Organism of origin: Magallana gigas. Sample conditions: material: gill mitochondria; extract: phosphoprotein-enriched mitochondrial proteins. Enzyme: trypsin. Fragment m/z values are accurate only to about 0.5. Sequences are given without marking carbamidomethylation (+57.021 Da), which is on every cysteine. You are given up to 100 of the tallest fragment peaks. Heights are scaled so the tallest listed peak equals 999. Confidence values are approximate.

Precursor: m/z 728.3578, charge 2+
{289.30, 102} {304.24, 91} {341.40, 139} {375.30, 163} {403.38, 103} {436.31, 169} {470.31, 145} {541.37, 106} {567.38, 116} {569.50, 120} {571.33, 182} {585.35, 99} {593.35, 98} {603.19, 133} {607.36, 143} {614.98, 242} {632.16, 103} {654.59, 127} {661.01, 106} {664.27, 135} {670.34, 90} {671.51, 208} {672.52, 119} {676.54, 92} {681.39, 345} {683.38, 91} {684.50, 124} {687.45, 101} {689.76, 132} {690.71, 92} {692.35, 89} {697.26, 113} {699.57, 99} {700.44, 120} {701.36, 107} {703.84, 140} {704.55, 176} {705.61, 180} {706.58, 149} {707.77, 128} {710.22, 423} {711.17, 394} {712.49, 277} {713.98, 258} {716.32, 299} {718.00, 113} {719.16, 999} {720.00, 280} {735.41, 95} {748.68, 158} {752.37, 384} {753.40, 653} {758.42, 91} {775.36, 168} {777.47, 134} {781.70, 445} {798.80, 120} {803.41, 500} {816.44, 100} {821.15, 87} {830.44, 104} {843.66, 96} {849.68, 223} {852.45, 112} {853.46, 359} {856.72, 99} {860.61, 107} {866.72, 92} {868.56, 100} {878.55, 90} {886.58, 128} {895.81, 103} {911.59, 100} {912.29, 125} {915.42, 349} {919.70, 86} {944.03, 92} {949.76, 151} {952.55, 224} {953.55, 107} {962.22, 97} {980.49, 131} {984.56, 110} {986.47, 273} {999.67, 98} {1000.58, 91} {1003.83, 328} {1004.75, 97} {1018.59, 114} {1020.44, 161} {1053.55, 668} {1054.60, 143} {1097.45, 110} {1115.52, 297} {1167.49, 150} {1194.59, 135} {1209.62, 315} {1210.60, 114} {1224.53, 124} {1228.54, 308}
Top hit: NILEAYANMFGGR (prob. 99%)
Modified residues: none | Chemical formula: C64H98N18O19S | Calculated monoisotopic mass: 1454.6976 Da | Bonds covered: 11 of 12 | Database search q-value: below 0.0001 | Stretches of unproven order: G12-R13
Fragment ions: y3 = 289.30 | y4 = 436.31 | y5 = 567.38 | y6 = 681.39 | y7 = 752.37 | y8 = 915.42 | y9 = 986.47 | y10 = 1115.52 | y11 = 1228.54 | y11(2+) = 614.98 | y12(2+) = 671.51 | b4 = 470.31 | b5 = 541.37 | b7 = 775.36 | b9 = 1020.44 | b10 = 1167.49 | b11 = 1224.53 | y6-17 = 664.27 | b7-17 = 758.42 | prec-18(2+) = 719.16